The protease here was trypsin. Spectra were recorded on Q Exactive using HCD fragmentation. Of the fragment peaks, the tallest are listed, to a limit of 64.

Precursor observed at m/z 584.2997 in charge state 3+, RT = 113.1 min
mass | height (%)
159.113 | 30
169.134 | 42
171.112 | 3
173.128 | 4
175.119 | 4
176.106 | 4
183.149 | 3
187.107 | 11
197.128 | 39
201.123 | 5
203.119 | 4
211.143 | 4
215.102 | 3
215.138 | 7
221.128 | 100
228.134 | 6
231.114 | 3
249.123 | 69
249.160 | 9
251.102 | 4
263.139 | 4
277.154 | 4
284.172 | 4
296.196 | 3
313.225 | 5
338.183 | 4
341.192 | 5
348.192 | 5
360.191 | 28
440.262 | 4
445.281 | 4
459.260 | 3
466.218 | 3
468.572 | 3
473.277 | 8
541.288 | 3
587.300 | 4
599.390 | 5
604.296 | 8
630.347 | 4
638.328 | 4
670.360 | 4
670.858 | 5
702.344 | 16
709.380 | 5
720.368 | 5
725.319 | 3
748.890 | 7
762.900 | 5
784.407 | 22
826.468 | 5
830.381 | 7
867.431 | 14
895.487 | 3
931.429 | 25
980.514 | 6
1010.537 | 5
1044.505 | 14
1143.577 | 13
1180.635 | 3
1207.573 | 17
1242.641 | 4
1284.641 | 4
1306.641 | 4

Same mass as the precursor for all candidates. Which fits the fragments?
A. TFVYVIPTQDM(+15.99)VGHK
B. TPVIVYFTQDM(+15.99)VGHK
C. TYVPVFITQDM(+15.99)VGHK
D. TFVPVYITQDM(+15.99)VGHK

Result: D, TFVPVYITQDM(+15.99)VGHK. The counts of b and y ions that match are 10 for A, 7 for B, 8 for C and 14 for D.

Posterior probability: 99%
Assigned peaks:
- 221.128: a2
- 249.123: b2
- 169.134: int. VP-CO
- 197.128: int. VP
- 360.191: int. PVY
- 931.429: y8
- 1207.573: y10
- 702.344: y12++
- 1044.505: y9
- 867.431: y8-CH4SO
- 1143.577: y10-CH4SO
- 249.160: int. YI-CO
- 604.296: y10++
- 473.277: int. PVYI
- 215.138: int. IT
- 830.381: y7
- 980.514: y9-CH4SO
- 348.192: b3
- 341.192: y3
- 277.154: int. YI
- 284.172: y2
- 587.300: y5
- 440.262: y4
- 638.328: y6-CH4SO
- 263.139: int. VY
- 1242.641: y11-CH4SO
- 1306.641: y11
- 296.196: int. VPV
- 466.218: y8++
- 231.114: b2-H2O
- 468.572: y12+++
- 459.260: int. VPVY